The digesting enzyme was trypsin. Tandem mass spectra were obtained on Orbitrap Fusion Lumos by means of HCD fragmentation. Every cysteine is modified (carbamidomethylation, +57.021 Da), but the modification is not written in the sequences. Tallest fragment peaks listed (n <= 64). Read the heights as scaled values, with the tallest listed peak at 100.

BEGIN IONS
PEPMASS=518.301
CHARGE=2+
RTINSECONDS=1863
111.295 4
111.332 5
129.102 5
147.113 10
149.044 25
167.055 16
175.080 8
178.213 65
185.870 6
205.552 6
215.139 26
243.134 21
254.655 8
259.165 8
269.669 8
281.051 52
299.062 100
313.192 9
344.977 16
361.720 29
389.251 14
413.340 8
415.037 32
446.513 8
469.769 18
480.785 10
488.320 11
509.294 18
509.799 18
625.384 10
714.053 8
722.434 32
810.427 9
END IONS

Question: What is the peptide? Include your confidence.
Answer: {"ELAPHVK[GG]K": "99%"}

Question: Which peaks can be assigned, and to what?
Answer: 129.102: y1-18, 147.113: y1, 215.139: a2, 243.134: b2, 313.192: y4^2, 361.720: y5^2, 389.251: y2, 488.320: y3, 509.294: precursor-18^2, 509.799: precursor-18^2 iso1, 625.384: y4, 722.434: y5

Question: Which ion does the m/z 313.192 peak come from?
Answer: The annotation at m/z 313.192 is y4^2, which stands for the last 4 residues (HVKK), charge 2+.